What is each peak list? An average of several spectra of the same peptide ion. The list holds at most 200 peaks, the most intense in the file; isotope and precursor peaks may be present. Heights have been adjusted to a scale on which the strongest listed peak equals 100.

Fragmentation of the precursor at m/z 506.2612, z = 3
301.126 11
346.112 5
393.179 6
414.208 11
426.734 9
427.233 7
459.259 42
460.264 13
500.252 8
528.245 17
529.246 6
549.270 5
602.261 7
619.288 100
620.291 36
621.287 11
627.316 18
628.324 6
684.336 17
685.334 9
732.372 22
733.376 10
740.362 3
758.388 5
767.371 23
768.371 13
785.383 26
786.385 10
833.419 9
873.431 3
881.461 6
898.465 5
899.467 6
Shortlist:
1) YHINVGTLC(+57.02)GQVR (confidence 99%)
Backbone bonds with an ion: 8 of 12
Peaks accounted for: y(5) = 619.288, y(4) = 459.259, y(5) iso1 = 620.291, b(7) = 785.383, b(7)-H2O = 767.371, y(6) = 732.372, b(5) = 627.316, b(4) = 528.245, b(6) = 684.336, b(7)-H2O iso1 = 768.371, y(4) iso1 = 460.264, b(2) = 301.126, b(3) = 414.208, y(5) iso2 = 621.287, b(7) iso1 = 786.385, y(6) iso1 = 733.376, b(6) iso1 = 685.334, y(7) = 833.419, precursor-H2O³⁺ = 500.252, y(5)-NH3 = 602.261, b(4) iso1 = 529.246, b(5) iso1 = 628.324, int(C(+57.02)GQ) = 346.112, b(8) = 898.465

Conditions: This sample is of Zea mays origin. Fragmentation was done with CID.